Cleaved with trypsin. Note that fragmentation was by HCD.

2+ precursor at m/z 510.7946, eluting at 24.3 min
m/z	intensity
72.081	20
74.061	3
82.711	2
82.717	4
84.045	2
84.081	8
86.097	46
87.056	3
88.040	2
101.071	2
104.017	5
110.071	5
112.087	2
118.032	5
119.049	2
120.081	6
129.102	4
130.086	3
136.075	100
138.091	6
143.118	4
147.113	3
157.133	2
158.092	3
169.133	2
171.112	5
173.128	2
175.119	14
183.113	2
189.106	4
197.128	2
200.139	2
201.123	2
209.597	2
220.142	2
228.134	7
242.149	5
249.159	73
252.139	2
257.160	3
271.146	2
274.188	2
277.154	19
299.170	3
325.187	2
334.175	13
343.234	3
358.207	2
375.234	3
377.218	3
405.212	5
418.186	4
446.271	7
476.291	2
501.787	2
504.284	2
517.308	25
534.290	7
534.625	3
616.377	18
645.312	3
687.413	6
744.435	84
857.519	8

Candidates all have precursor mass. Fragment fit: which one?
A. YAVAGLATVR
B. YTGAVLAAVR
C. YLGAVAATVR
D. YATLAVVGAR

Choice C, YLGAVAATVR. Matches among the b and y ions: 9 for A, 3 for B, 13 for C and 2 for D.

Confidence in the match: confident, 99%
Peak identities: {"72.081": "immonium V", "74.061": "immonium T", "86.097": "immonium L/I", "112.087": "immonium R-NH3", "136.075": "immonium Y", "143.118": "int. LG-CO", "158.092": "y1-NH3", "171.112": "int. LG", "173.128": "int. TV-CO", "175.119": "y1", "183.113": "int. TV-H2O", "201.123": "int. TV", "228.134": "int. GAV", "242.149": "int. LGA", "249.159": "a2", "257.160": "y2-NH3", "274.188": "y2", "277.154": "b2", "299.170": "int. GAVA", "334.175": "b3", "358.207": "y3-NH3", "375.234": "y3", "377.218": "a4", "405.212": "b4", "446.271": "y4", "501.787": "parent-H2O++", "504.284": "b5", "517.308": "y5", "616.377": "y6", "687.413": "y7", "744.435": "y8", "857.519": "y9"}